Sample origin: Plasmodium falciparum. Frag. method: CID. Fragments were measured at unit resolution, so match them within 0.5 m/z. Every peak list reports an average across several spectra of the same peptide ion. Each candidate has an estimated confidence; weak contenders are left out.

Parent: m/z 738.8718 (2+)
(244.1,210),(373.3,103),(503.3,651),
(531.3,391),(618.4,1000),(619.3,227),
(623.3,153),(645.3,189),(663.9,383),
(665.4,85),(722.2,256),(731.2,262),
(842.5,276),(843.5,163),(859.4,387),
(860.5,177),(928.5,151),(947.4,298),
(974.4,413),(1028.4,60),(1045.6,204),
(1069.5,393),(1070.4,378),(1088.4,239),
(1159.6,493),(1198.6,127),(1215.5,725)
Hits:
- M[Oxidation]GINVNTLDLKQD (99%)
PTMs: oxidation on M1 | Molecular formula: C61H105N17O23S | Calculated monoisotopic mass: 1475.7290 Da | Backbone bonds with an ion: 7 of 12 | Residues the ladder does not order: G2-I3, T7-L8, L10-D13
Labelled peaks:
m/z 503.3: y4
m/z 618.4: y5 +D
m/z 1045.6: y9
m/z 1159.6: y10 +N
m/z 665.4: y12++ +GI
m/z 531.3: b5
m/z 645.3: b6 +N
m/z 859.4: b8 +TL
m/z 974.4: b9 +D
m/z 244.1: y2-H2O
m/z 373.3: y3-NH3
m/z 928.5: y8-H2O
m/z 1028.4: y9-NH3
m/z 842.5: b8-NH3
m/z 1069.5: b10-H2O
m/z 1198.6: b11-NH3
m/z 619.3: y5 M+1
m/z 843.5: b8-NH3 M+1
m/z 860.5: b8 M+1